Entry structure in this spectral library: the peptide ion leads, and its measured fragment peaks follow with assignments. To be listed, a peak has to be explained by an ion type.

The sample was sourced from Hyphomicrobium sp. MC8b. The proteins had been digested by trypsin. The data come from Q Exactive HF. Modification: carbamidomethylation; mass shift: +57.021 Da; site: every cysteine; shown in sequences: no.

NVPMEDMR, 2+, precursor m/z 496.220
70.066, 924 immonium P
72.081, 694 immonium V
84.045, 111 immonium E-H2O
88.039, 29 immonium D
102.055, 130 immonium E
104.053, 55 immonium M
112.087, 116 immonium R-NH3
157.108, 28 y1-H2O
158.092, 112 y1-NH3
175.119, 473 y1
186.124, 999 a2
201.105, 167 int. PM-CO
214.117, 36 b2
229.098, 55 int. PM
289.131, 54 y2-NH3
306.159, 900 y2
376.116, 42 int. MED
421.183, 32 y3
473.168, 41 int. PMED
550.227, 118 y4
681.267, 200 y5
778.318, 314 y6
Confidence: very strong